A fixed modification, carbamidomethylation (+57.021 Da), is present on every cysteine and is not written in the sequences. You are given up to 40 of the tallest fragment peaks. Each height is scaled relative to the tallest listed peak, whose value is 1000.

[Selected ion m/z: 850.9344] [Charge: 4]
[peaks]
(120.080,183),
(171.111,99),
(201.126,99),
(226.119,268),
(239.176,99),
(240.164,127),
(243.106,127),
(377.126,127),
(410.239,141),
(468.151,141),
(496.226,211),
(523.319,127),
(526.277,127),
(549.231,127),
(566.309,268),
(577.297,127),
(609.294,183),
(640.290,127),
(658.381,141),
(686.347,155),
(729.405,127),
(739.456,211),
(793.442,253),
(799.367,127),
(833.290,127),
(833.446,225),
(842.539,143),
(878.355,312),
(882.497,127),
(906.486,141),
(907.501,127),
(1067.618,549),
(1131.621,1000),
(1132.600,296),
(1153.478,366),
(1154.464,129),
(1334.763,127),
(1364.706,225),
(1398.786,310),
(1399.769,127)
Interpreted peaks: [(496.23, "y4"), (609.29, "y5"), (1131.62, "y10"), (566.31, "y10^2+"), (1398.79, "y13"), (878.36, "b7"), (1153.48, "b9"), (1067.62, "y10-CH4SO"), (410.24, "int PQLA"), (686.35, "int PEALFQ"), (120.08, "immonium F")]
Possible identities:
* FCCPEALFQPNLLGLNQPGLPQLALLSM[+15.9949]SR, probability 60%
Measured neutral mass: 3399.708 Da

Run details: The analysed material came from Sus scrofa domesticus. Experimental condition: material: spermatozoa. Digestion: trypsin. Spectrometer: TripleTOF 5600.